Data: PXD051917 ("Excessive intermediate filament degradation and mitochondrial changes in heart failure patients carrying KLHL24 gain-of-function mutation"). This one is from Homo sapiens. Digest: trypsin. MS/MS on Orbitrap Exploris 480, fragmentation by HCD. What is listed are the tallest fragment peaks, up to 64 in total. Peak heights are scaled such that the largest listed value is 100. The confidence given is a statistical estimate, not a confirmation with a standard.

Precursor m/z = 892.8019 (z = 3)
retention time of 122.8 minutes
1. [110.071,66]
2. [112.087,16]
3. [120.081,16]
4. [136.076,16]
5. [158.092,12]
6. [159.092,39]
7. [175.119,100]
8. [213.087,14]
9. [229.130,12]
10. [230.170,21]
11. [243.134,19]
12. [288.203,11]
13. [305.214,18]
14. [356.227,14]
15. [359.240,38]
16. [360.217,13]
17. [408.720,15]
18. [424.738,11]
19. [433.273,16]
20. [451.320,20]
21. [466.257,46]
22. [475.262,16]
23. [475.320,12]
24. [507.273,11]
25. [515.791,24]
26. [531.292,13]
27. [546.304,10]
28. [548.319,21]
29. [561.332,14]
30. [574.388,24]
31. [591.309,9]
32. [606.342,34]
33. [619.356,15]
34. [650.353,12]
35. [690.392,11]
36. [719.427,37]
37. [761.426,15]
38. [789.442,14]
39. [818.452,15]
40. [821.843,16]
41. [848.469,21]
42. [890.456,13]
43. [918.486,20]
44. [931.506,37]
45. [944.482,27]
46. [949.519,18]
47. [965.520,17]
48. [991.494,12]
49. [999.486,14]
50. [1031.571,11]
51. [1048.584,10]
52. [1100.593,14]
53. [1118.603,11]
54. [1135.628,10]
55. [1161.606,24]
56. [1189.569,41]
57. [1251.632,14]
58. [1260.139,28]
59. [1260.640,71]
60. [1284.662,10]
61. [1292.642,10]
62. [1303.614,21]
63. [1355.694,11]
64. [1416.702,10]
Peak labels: 175.12 = y1, 159.09 = immonium W, 359.24 = y3, 944.48 = y17++, 918.49 = b5, 305.21 = intact tag, 433.27 = b1, 112.09 = immonium R-NH3, 408.72 = y7++, 561.33 = b2, 1100.59 = b7-H2O, 789.44 = b4, 999.49 = y9-NH3, 158.09 = y1-NH3, 1031.57 = b6, 1118.60 = b7, 1355.69 = y13-NH3, 288.20 = y2, 1284.66 = y12-NH3
Leading candidate: (tmtpro)-QQLDELSWATALAEGERDALR [0.99]
Calculated monoisotopic mass: 2675.3839 Da | Mass error: -0.0 ppm | Bond coverage: 10 of 20 | Species: Homo sapiens | Observed mass: 2675.384 Da | Residues the ladder does not order: L3-D4, W8-E14, G15-D18
Likely also present: (tmtpro)-SDVLETVVLINPSDEAVSTEVR, charge 3, m/z 892.81; its peaks: 507.27 = b2, 591.31 = y5, 606.34 = b3, 719.43 = b4, 848.47 = b5, 890.46 = y8, 949.52 = b6, 1048.58 = b7, 1189.57 = y11, 1303.61 = y12, 1416.70 = y13